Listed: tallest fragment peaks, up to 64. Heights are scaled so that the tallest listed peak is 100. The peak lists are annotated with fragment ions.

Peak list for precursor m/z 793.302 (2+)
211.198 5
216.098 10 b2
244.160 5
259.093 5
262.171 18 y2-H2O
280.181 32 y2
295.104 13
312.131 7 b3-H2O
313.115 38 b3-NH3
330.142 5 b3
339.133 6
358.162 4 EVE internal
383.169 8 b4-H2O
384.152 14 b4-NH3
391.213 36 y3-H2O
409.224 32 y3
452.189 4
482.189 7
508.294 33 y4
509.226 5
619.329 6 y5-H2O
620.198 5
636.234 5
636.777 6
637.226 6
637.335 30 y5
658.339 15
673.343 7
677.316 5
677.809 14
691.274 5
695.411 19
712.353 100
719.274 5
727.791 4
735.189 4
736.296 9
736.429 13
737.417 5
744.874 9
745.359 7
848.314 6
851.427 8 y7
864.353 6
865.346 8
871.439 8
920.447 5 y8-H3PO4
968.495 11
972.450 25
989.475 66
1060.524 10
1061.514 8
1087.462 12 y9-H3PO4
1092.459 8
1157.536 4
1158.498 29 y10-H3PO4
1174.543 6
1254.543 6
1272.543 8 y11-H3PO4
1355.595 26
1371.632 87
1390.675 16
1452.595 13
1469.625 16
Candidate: QSNAS[Phospho]S[Phospho]DVEVEEK[Label:2H(4)] (99%)
Explained intensity: 35% | Cleavages seen: 7 of 12 | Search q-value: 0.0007 | Species: Homo sapiens | Residues the ladder does not order: Q1-S2, A4-S6, D7-V8, E12-K13

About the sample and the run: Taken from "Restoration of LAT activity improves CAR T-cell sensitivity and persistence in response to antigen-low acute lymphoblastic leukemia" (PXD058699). Material from Homo sapiens was analysed. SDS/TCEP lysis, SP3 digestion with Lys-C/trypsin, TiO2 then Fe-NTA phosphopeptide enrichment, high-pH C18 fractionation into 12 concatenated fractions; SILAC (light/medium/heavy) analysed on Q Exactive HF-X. Protein digestion was performed with trypsin. Data acquired on Q Exactive HF-X. The peak lists were processed by MaxQuant, which moves fragments of known charge to their 1+ m/z.